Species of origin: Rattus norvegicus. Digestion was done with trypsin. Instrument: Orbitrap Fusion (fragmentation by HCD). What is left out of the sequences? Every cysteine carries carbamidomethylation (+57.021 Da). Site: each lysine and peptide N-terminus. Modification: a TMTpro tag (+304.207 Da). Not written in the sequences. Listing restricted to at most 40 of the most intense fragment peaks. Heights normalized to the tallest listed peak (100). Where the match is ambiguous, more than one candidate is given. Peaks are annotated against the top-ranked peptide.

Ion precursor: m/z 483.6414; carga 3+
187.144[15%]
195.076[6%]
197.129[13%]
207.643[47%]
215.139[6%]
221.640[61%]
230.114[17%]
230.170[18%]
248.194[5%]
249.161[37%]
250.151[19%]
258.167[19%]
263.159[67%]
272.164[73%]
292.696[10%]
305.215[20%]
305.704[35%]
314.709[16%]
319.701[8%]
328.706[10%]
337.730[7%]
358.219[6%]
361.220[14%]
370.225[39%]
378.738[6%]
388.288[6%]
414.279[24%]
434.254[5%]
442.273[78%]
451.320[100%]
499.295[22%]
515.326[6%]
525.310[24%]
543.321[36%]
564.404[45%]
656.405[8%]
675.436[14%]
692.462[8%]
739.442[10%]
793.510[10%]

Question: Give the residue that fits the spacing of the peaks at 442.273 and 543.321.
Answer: The gap equals 101.048 and corresponds to threonine (T), which has a residue mass of 101.048.

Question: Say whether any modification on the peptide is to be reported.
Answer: No, none.

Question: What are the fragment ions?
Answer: internal-TL-CO 187.14, internal-TL-H2O 197.13, internal-TL 215.14, b1++ 221.64, internal-TQ 230.11, b2-H2O++ 263.16, b2++ 272.16, whole tag 305.22, b3-H2O++ 319.70, b3++ 328.71, b4-H2O++ 370.23, a1+ 414.28, b5-H2O++ 434.25, b1+ 442.27, y1+ 451.32, a2+ 515.33, b2-H2O+ 525.31, b2+ 543.32, y2+ 564.40, b3+ 656.41, y3-NH3+ 675.44, y3+ 692.46, b4-H2O+ 739.44, y4+ 793.51

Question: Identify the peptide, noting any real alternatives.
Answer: HTLTQIK
How sure: 99%

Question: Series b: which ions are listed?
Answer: b1, b2 and b3.

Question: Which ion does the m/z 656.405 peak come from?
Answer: The annotation at m/z 656.405 is b3+, which stands for the first 3 residues (HTL), charge 1+.